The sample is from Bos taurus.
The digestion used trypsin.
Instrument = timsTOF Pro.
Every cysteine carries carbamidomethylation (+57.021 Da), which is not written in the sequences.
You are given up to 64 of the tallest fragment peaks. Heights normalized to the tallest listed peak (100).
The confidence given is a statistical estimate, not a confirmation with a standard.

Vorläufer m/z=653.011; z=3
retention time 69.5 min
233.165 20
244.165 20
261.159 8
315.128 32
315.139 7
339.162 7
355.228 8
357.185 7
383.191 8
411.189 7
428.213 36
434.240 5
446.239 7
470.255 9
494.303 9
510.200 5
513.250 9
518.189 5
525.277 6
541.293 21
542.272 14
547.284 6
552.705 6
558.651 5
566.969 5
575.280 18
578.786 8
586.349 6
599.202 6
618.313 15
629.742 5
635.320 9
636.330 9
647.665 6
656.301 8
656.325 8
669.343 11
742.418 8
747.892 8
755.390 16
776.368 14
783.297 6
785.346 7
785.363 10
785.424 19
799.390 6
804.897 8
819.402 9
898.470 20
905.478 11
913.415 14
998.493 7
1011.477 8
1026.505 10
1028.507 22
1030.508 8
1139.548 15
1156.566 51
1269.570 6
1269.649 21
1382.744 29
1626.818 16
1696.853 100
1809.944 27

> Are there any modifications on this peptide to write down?
Modifications to report: none.

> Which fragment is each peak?
y(14) (1696.853), y(9) (1156.566), int(LANE) (428.213), int(ANE) (315.128), y(11) (1382.744), y(15) (1809.944), y(8) (1028.507), y(10) (1269.649), y(2) (244.165), a(2) (233.165), y(6) (785.424), b(5) (575.280), y(9)-NH3 (1139.548), int(YQHL) (542.272), y(15)++ (905.478), int(NEIL) (470.255), y(10)++ (635.320), y(4) (494.303), b(2) (261.159), y(8)-NH3 (1011.477), y(9)++ (578.786), y(12)-NH3++ (747.892), y(13)-NH3++ (804.897), b(4) (446.239), a(5) (547.284)

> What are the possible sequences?
FLANEILQENYQHLPK
Estimated confidence: very strong, 99%
Also possible: -

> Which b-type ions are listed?
b2, b4 and b5.